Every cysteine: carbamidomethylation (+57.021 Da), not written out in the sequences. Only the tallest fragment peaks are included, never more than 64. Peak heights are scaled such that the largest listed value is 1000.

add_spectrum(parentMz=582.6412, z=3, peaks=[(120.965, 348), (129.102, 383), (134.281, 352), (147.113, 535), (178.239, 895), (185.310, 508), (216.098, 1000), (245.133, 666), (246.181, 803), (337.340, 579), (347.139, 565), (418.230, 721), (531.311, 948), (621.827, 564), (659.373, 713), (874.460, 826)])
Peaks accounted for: 147.113 y1 | 246.181 y2 | 418.230 y4 | 531.311 y5 | 659.373 y6 | 874.460 y8 | 216.098 b2 | 347.139 b3 | 129.102 y1-H2O | 245.133 int(ML)
Candidate peptides:
  NTMLIDALNTQIGDVK: 0.99
Modified residues: none | Elemental formula: C74H128N20O26S | Cleavages seen: 8 of 15 | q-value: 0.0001 | Observed mass: 1744.902 Da | Residues the ladder does not order: N1-T2, L4-L8, N9-T10, G13-D14

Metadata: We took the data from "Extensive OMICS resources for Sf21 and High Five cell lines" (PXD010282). The study's record names Spodoptera frugiperda and Trichoplusia ni. Recorded for this sample: strain: High Five; material: cells; extract: tryptic peptides, high pH reversed-phase prefractionated; method: MaxQuant Andromeda peak list, HCD FTMS. Digestion protease: trypsin. The software merged each recognised isotope cluster into one peak at charge 1.